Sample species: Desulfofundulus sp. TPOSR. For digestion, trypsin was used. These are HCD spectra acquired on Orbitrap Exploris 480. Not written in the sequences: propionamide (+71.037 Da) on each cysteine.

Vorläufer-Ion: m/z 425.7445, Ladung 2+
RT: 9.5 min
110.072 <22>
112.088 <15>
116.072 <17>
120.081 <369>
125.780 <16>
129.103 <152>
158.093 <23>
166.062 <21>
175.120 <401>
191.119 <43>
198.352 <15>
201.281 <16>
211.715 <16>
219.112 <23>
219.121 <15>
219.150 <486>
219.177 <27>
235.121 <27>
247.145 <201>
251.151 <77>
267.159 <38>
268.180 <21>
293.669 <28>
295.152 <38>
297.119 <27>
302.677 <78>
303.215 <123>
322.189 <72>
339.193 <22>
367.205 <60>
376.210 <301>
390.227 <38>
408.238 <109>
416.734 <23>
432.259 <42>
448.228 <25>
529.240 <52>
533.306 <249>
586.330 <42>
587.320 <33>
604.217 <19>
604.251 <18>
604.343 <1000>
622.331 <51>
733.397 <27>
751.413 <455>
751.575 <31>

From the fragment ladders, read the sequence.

The neutral mass is 849.474 Da for the 2+ precursor at m/z 425.7445.

y ions in order from the C-terminus, measured from water plus a proton (19.018):
y1 175.120: +156.102 = R
y2 303.215: +128.095 = K
y3 432.259: +129.044 = E
y4 533.306: +101.047 = T
y5 604.343: +71.037 = A
y6 751.413: +147.070 = F
Last y ion to MH+: 99.07 = V

The matched peptide reads VFATEKR and has a calculated mass of 849.471 Da.

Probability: 0.99
Fragment ions: y5 604.343, a2 219.150, y6 751.413, y1 175.120, imm. F 120.081, y6 2+ 376.210, y4 533.306, b2 247.145, y2 303.215, y5 2+ 302.677, y6-H2O 2+ 367.205, internal FA-CO 191.119, y5-H2O 586.330, y3 432.259, y4 2+ 267.159, y5-NH3 587.320, y5-H2O 2+ 293.669, y6-H2O 733.397, y1-NH3 158.093, internal FA 219.112, imm. R-NH3 112.088